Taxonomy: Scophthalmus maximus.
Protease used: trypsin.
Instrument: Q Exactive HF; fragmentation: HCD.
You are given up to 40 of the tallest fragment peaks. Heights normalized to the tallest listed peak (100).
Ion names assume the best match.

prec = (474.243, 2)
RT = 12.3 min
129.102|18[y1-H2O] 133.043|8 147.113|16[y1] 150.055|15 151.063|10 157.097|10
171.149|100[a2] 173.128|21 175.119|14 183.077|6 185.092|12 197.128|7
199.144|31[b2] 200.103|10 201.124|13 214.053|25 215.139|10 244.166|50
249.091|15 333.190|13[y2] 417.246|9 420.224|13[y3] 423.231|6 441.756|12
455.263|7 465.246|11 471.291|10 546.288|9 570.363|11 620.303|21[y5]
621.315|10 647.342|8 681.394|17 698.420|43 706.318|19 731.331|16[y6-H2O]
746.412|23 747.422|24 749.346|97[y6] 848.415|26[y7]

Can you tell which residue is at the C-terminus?
Lysine, K.

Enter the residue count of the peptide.
The peptide has 8 residues.

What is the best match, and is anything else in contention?
#1 VVEAESWK (0.99)

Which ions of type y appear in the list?
y1, y2, y3, y5, y6 and y7.

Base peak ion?
The m/z 171.149 peak is a2, meaning the first 2 residues (VV), charge 1+, minus CO.

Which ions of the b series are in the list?
b2.